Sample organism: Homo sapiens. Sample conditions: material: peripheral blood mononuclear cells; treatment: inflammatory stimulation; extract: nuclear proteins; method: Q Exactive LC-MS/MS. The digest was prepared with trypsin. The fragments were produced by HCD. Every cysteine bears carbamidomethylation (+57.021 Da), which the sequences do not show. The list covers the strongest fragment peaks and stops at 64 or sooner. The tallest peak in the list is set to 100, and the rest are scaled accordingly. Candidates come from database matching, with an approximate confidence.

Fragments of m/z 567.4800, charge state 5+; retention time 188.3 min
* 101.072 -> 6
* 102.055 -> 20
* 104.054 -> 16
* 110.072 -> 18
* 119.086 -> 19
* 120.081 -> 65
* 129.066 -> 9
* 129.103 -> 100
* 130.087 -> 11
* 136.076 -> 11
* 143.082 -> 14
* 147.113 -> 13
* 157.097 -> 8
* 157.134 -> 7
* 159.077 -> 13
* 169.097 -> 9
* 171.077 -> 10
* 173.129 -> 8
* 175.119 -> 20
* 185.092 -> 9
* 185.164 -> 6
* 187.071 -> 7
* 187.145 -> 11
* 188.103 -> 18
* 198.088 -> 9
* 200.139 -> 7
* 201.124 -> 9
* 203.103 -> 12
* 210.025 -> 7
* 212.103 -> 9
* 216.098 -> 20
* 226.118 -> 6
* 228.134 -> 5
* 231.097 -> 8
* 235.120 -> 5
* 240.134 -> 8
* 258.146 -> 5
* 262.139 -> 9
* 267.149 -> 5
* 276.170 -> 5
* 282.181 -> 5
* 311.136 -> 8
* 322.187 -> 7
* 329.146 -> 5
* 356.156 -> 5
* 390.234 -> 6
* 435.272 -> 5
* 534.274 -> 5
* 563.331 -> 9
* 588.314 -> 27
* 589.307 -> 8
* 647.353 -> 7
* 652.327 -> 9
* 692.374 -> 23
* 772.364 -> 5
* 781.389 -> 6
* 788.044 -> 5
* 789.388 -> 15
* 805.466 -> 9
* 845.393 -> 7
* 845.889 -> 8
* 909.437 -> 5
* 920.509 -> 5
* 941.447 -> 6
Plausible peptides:
1. NTTGVTEEALKEFSMMFKHFDKDK (confidence 0.90)
Mods: none
Formula: C125H193N31O40S2
Monoisotopic mass: 2832.3463 Da
Error: +6.1 ppm
Species: Homo sapiens
Interpreted peaks:
ion	m/z
imm E	102.055
imm M	104.054
imm H	110.072
imm F	120.081
y(1)-H2O	129.103
y(1)-NH3	130.087
y(1)	147.113
a(2)	188.103
b(2)-H2O	198.088
b(2)	216.098
int(TGV-H2O)	240.134
int(TGV)	258.146
y(2)	262.139
b(4)-H2O	356.156
y(3)	390.234
y(5)	652.327
y(6)-NH3	772.364
y(6)	789.388
y(13) 2+	845.393
y(13) 2+ 13C	845.889
y(14) 2+	909.437